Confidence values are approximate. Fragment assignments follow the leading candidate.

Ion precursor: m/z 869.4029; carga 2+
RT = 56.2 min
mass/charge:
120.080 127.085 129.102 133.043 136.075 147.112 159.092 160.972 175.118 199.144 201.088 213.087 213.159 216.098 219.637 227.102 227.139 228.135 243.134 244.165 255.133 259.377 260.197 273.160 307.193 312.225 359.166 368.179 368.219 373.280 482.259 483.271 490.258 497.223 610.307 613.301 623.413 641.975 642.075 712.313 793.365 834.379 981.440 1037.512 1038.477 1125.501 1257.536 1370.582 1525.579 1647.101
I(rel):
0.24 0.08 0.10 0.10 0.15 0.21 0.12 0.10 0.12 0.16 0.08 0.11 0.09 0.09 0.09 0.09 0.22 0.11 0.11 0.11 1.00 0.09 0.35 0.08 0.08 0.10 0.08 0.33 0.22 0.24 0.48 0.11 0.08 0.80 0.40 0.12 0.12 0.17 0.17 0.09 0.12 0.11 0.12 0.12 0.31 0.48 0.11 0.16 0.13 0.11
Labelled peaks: [(147.112, "y1 +K"), (260.197, "y2 +L"), (490.258, "y4 +DD"), (834.379, "y7 +NET"), (981.440, "y8 +F"), (1038.477, "y9 +G"), (1125.501, "y10 +S"), (1370.582, "y12 +NM"), (255.133, "b2 +[Delta:H(2)C(2)]-ID"), (368.219, "b3 +I"), (482.259, "b4 +N"), (613.301, "b5 +M"), (129.102, "y1-H2O"), (227.139, "a2"), (228.135, "IN internal"), (120.080, "imm(F)")]
Best candidate: [Delta:H(2)C(2)]-IDINMSGFNETDDLK
Probability: 90%
Competing matches: none close
Error: -0.8 ppm
Bond coverage: 10 of 14
From protein: Plastin-3 (PLS3, A0A8I3P7Y0)
Location: 330-344
Organism: Canis lupus
Precursor neutral mass: 1736.791 Da

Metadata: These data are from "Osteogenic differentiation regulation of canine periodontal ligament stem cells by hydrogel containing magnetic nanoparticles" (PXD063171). Material from Canis lupus lupus was analysed. The study tests whether an injectable silk fibroin hydrogel containing magnetic nanohydroxyapatite and/or osteogenic growth peptide promotes osteogenic differentiation of canine periodontal ligament stem cells. Proteomics of cells cultured with the different hydrogel formulations was used to identify the signalling pathways involved. Sample details: material: periodontal ligament stem cells. Digestion protease: trypsin. Note that the instrument was Q Exactive.